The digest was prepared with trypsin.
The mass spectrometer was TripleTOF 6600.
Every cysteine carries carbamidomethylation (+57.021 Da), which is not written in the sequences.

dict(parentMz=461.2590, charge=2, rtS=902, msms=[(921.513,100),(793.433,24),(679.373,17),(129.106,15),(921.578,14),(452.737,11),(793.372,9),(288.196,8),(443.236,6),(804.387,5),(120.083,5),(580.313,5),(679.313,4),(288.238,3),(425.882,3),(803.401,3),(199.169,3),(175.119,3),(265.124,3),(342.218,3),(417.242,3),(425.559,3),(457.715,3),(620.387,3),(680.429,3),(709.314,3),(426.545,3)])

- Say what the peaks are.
  175.119 = y1+ +R | 288.196 = y2+ +L | 417.242 = y3+ +E | 580.313 = y4+ +Y | 679.373 = y5+ +V | 793.433 = y6+ +N | 342.218 = b3+ +KNV | 452.737 = prec-NH3++ | 921.513 = prec+

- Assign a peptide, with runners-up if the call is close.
  KNVYELR
P(correct): 0.99

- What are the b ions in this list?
  b3.

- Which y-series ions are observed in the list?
  y1, y2, y3, y4, y5 and y6.

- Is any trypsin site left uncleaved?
  Cleavage did not occur after K1; the total is 1.

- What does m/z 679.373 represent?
  Assignment for m/z 679.373: y5+, i.e. the last 5 residues (VYELR), charge 1+.